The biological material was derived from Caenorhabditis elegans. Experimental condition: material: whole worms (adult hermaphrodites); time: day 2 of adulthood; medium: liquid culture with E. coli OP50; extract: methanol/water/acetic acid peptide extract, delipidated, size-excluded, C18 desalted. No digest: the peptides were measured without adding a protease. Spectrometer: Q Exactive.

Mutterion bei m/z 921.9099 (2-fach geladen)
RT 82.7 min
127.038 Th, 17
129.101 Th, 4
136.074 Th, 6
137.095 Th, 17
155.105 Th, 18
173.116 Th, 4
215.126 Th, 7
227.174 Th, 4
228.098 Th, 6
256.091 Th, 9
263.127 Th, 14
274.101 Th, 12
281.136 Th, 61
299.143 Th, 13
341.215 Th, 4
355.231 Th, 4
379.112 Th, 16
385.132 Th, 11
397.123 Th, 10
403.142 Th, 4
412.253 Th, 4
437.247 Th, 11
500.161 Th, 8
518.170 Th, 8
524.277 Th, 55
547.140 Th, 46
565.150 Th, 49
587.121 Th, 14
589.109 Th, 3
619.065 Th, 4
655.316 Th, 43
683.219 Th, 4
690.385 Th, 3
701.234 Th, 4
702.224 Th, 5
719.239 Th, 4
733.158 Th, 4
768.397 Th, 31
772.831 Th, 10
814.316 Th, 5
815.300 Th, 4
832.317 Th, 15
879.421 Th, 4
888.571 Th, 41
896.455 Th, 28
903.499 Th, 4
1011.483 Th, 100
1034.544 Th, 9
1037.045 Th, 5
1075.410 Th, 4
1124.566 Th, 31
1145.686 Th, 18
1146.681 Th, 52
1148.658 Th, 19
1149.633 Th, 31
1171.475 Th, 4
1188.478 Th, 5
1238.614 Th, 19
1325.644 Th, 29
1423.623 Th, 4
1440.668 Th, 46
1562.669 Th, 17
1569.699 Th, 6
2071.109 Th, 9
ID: DGTEDSNIDQLMSRVY (prob. 0.99)
Modified residues: none
Elemental formula: C75H119N21O31S
Theoretical neutral mass: 1841.8102 Da
Precursor mass error: -2.7 ppm
Bonds covered: 12 of 15
Measured neutral mass: 1841.805 Da
Residues the ladder does not order: D1-T3, V15-Y16
Assignments:
437.25  y3 +RVY
524.28  y4 +S
655.32  y5 +M
768.40  y6 +L
896.46  y7 +Q
1011.48  y8 +D
1124.57  y9 +I
1238.61  y10 +N
1325.64  y11 +S
1440.67  y12 +D
1569.70  y13 +E
274.10  b3 +DGT
403.14  b4 +E
518.17  b5 +D
719.24  b7 +SN
832.32  b8 +I
1075.41  b10 +DQ
1188.48  b11 +L
1562.67  b14 +MSR
879.42  y7-NH3
1423.62  y12-NH3
256.09  b3-H2O
385.13  b4-H2O
500.16  b5-H2O
701.23  b7-H2O
702.22  b7-NH3
814.32  b8-H2O
815.30  b8-NH3
1171.48  b11-NH3
772.83  b14-H2O(2+)
136.07  Y immonium